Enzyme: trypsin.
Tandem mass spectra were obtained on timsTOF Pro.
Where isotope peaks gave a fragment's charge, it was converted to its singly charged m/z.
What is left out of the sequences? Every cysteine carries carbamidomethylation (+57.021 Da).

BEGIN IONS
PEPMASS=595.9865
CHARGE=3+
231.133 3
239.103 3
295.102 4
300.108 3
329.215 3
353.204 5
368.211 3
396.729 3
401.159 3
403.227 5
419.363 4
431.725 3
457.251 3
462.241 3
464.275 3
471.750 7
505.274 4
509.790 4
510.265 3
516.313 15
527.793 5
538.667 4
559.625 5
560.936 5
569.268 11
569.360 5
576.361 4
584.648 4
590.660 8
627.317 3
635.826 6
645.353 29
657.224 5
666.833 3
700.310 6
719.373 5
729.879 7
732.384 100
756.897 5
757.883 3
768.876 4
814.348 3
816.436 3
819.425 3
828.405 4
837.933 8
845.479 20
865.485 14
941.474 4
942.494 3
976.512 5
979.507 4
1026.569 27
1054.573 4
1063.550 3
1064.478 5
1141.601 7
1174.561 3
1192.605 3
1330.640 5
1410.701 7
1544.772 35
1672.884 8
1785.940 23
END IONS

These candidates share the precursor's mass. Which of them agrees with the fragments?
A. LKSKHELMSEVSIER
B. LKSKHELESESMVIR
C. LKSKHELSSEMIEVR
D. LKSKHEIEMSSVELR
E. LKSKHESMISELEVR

Result: E, LKSKHESMISELEVR.

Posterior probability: 99%
Ion assignments:
b3: 329.215
b6-H2O^2+: 353.204
b7-H2O^2+: 396.729
y3: 403.227
b8-H2O^2+: 462.241
y4: 516.313
b9^2+: 527.793
b5-H2O: 576.361
b11-NH3^2+: 627.317
b11^2+: 635.826
y5: 645.353
y6: 732.384
b13^2+: 756.897
y7: 845.479
b8: 941.474
y8: 976.512
a9: 1026.569
b9: 1054.573
y9: 1063.550
b10: 1141.601
y10-H2O: 1174.561
y10: 1192.605
y13: 1544.772
y14: 1672.884
precursor: 1785.940